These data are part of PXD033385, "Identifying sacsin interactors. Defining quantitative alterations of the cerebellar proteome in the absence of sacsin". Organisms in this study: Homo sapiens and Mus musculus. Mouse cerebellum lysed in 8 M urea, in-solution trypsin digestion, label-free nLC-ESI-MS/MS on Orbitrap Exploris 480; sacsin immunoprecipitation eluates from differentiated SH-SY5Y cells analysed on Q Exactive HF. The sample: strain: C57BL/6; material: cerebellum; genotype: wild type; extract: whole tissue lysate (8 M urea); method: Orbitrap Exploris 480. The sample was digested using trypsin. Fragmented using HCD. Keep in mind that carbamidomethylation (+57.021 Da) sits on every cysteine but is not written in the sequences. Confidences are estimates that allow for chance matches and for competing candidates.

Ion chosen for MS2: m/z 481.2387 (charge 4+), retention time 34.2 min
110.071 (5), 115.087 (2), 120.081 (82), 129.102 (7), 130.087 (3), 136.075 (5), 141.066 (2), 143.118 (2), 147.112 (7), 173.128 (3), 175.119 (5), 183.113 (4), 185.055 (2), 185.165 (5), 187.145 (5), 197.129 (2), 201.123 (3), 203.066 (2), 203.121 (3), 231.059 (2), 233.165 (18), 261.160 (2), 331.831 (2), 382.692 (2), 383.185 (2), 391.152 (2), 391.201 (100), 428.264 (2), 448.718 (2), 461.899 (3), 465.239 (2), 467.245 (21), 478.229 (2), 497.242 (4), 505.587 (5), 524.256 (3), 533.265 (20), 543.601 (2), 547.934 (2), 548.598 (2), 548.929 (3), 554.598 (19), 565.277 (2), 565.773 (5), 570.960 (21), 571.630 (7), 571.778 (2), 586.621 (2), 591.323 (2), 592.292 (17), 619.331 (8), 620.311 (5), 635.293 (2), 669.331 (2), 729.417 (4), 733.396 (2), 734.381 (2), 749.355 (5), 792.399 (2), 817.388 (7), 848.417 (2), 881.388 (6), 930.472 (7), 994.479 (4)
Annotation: 110.071 = imm. H; 120.081 = imm. F; 175.119 = y1; 233.165 = a2; 261.160 = b2; 331.831 = y8^3; 382.692 = y6-17^2; 391.201 = y6^2; 448.718 = y7^2; 465.239 = b7^2; 467.245 = y11^3; 478.229 = y4; 497.242 = y8^2; 505.587 = y12^3; 554.598 = y13^3; 565.773 = y9^2; 592.292 = y14^3; 749.355 = y12-17^2; 792.399 = b6
Candidate: FLM[Oxidation]DLRHPDFRESSR - 0.99
Formula: C83H128N26O25S; Calculated mass: 1920.9265 Da; Intensity explained: 62%; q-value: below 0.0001; From protein: Isoform 2 of Syntaxin-binding protein 1 (STXBP1, P61764-2); Location: 578-592; Measured neutral mass: 1920.926 Da; Order not shown by the fragments: L5-R6, F10-R11, E12-S14